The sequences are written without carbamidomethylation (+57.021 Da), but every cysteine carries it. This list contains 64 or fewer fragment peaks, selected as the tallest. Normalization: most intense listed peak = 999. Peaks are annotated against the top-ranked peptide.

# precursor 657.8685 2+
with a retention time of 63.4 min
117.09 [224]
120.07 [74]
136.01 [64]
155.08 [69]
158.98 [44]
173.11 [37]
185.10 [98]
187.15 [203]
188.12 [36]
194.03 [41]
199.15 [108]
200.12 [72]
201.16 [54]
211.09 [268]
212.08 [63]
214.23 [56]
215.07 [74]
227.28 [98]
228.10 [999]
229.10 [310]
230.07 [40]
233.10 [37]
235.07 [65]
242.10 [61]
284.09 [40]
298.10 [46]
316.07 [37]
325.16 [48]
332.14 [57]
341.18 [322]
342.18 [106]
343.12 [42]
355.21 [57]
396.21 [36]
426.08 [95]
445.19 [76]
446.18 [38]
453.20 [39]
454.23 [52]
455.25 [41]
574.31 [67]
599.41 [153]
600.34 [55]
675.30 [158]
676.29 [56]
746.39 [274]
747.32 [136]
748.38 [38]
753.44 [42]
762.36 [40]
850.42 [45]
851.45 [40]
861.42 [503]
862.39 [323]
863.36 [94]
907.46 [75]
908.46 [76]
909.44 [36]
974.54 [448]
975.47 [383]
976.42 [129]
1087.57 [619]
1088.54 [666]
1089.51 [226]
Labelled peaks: 185.10 [y1], 332.14 [y2], 445.19 [y3], 574.31 [y4], 675.30 [y5], 746.39 [y6], 861.42 [y7], 974.54 [y8], 1087.57 [y9], 228.10 [b2], 341.18 [b3], 454.23 [b4], 599.41 [y10-18^2+], 211.09 [b2-17], 120.07 [immonium F], 676.29 [y5 iso1], 747.32 [y6 iso1], 862.39 [y7 iso1]
Call: VQLLDATEIFR(+10)
Probability: 0.99
Other contenders: none
Bonds covered: 9 of 10
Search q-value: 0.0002
From protein: ER-derived vesicles protein ERV14 (ERV14, P53173)
Position in protein: 89-99
Species: Saccharomyces cerevisiae
Observed mass: 1313.722 Da
Order not fixed by the main ion series: V1-Q2

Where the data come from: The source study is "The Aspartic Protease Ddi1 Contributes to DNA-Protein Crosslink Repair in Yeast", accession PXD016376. This one is from Saccharomyces cerevisiae. The digestion used trypsin. Instrument = Orbitrap Fusion; fragmentation = HCD. Fragment m/z values are accurate only to about 0.5.